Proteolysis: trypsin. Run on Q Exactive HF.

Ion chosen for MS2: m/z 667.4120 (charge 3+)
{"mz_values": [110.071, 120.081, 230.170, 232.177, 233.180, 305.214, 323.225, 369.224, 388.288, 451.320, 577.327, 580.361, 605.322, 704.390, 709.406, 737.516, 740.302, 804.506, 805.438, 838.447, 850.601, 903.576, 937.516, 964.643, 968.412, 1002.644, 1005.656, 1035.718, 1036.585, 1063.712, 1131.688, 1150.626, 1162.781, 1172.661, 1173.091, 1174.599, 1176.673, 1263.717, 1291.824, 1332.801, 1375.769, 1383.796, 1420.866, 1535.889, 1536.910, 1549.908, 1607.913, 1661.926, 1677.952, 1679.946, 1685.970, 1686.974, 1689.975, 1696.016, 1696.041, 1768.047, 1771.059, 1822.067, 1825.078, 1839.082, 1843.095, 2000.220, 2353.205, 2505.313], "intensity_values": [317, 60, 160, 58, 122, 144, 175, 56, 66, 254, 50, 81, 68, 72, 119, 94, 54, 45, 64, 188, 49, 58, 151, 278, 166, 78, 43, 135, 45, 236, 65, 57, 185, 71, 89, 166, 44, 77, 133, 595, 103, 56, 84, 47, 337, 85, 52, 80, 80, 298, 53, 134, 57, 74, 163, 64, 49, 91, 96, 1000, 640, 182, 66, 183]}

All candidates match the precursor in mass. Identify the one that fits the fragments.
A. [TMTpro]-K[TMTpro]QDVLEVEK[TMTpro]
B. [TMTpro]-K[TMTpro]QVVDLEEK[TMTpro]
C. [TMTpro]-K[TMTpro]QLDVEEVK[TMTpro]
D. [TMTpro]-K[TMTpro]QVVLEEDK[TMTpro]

Answer: B
Ion types: b and y; matched: 6 for A, 12 for B, 4 for C and 8 for D.

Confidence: 98%
Peak labels: {"305.214": "tag ion", "451.320": "y1", "580.361": "y2", "709.406": "y3", "737.516": "b1", "937.516": "y5", "964.643": "b3", "1035.718": "a4", "1036.585": "y6", "1063.712": "b4", "1263.717": "y8", "1291.824": "b6", "1420.866": "b7", "1549.908": "b8", "2000.220": "precursor"}